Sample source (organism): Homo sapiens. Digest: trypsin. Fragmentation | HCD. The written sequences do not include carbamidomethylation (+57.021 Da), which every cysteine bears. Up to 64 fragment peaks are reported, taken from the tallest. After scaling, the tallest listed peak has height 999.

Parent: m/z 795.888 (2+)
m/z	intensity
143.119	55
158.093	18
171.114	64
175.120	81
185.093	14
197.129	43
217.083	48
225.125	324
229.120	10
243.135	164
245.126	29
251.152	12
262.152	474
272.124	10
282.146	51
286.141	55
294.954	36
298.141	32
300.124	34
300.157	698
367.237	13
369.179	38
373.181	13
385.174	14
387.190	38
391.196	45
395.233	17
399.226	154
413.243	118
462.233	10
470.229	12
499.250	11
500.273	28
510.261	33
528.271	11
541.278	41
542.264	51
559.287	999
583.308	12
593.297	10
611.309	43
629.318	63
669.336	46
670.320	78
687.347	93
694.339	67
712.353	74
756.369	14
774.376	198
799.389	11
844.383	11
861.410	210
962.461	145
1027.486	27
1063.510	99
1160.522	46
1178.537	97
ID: [+42.0106]-SIGLDTTSSQPAESR, probability 99%
Mods: acetylation on the N-terminus
Source protein: Raftlin-2 (RFTN2, Q52LD8)
Protein positions: 430-444
Stretches of unproven order: S1-I2
Annotated peaks: [(175.120, "y1"), (262.152, "y2"), (391.196, "y3"), (462.233, "y4"), (559.287, "y5"), (687.347, "y6"), (774.376, "y7"), (861.410, "y8"), (962.461, "y9"), (1063.510, "y10"), (1178.537, "y11"), (243.135, "b2"), (300.157, "b3"), (413.243, "b4"), (528.271, "b5"), (629.318, "b6"), (158.093, "y1-NH3"), (245.126, "y2-NH3"), (373.181, "y3-H2O"), (541.278, "y5-H2O"), (542.264, "y5-NH3"), (669.336, "y6-H2O"), (670.320, "y6-NH3"), (756.369, "y7-H2O"), (844.383, "y8-NH3"), (1160.522, "y11-H2O"), (225.125, "b2-H2O"), (282.146, "b3-H2O"), (395.233, "b4-H2O"), (510.261, "b5-H2O"), (611.309, "b6-H2O"), (712.353, "b7-H2O"), (799.389, "b8-H2O"), (500.273, "a5"), (143.119, "internal IG-CO"), (171.114, "internal IG"), (217.083, "internal DT"), (229.120, "internal LD"), (286.141, "internal GLD"), (298.141, "internal PAE"), (385.174, "internal PAES"), (387.190, "internal GLDT"), (399.226, "internal IGLD")]